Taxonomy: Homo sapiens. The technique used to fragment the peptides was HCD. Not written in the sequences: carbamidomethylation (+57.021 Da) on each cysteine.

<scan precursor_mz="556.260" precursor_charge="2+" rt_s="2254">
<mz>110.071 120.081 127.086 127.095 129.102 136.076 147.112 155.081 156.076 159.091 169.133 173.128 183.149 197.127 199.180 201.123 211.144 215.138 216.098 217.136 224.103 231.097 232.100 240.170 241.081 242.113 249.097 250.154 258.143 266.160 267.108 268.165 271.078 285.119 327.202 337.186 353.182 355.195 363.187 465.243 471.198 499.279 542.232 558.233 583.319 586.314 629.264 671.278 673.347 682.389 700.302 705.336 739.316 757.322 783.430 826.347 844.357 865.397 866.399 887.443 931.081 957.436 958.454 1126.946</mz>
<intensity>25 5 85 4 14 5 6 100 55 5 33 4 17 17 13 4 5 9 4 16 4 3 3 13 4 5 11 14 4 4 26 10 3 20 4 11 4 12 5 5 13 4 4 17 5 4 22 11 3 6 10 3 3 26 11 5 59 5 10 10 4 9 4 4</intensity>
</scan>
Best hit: GPLSGAASWEH 99%
PTMs: none
Calculated monoisotopic mass: 1110.5094 Da
Cleavages seen: 9 of 10
From protein: tRNA-dihydrouridine(16/17) synthase [NAD(P)(+)]-like (DUS1L, Q6P1R4)
Taxon: Homo sapiens
Measured neutral mass: 1110.505 Da
Order not shown by the fragments: G1-P2
Fragment annotation:
  110.071 Imm-H
  127.086 a2
  155.081 b2
  156.076 y1
  159.091 Imm-W
  173.128 LS-CO internal
  183.149 PL-CO internal
  201.123 LS internal
  211.144 PL internal
  216.098 SGA internal
  240.170 a3
  250.154 b3-H2O
  258.143 LSG internal
  267.108 y2-H2O
  268.165 b3
  285.119 y2
  327.202 a4
  337.186 b4-H2O
  355.195 b4
  465.243 b6-H2O
  471.198 y3
  558.233 y4
  629.264 y5
  700.302 y6
  739.316 y7-H2O
  757.322 y7
  826.347 y8-H2O
  844.357 y8
  957.436 y9